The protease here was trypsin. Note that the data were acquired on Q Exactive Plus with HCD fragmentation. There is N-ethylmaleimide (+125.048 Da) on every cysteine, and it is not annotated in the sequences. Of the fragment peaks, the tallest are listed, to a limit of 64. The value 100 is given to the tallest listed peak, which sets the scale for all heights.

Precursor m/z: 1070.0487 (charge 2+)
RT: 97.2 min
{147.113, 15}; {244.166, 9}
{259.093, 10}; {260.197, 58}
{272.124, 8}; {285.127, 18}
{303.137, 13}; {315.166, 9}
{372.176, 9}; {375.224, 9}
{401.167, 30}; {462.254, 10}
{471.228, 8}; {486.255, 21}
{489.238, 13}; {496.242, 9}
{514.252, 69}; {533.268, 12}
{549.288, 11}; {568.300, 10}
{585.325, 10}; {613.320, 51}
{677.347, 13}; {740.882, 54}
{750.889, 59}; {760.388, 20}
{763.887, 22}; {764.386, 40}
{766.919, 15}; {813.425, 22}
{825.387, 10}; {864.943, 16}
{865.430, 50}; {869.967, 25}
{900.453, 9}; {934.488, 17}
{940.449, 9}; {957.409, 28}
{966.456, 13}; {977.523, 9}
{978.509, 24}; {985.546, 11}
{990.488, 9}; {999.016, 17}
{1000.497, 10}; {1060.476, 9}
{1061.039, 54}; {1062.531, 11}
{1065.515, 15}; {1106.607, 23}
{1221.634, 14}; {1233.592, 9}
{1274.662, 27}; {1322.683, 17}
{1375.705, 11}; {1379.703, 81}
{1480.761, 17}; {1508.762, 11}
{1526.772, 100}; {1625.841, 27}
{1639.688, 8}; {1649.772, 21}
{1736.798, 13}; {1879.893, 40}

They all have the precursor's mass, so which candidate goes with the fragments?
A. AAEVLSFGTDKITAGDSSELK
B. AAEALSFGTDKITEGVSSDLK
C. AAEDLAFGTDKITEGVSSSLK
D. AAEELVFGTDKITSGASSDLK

It's D: AAEELVFGTDKITSGASSDLK. Count the b and y ions that match: 7 for A, 10 for B, 7 for C and 29 for D.

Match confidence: confident, 99%
Annotated peaks: y1 = 147.113; int(EE) = 259.093; y2 = 260.197; b3 = 272.124; int(EEL) = 372.176; y3 = 375.224; b4 = 401.167; y4 = 462.254; a5 = 486.255; b5-18 = 496.242; b5 = 514.252; y5 = 549.288; a6 = 585.325; b6 = 613.320; y7 = 677.347; b7 = 760.388; y15(2+) = 763.887; y8 = 764.386; y16(2+) = 813.425; y9 = 865.430; y17(2+) = 869.967; b9-18 = 900.453; y18(2+) = 934.488; b19(2+) = 940.449; y10 = 978.509; y19-17(2+) = 990.488; y19(2+) = 999.016; precursor-18(2+) = 1061.039; y11 = 1106.607; y12 = 1221.634; b12 = 1274.662; y13 = 1322.683; b13 = 1375.705; y14 = 1379.703; y15-18 = 1508.762; y15 = 1526.772; y16 = 1625.841; b19 = 1879.893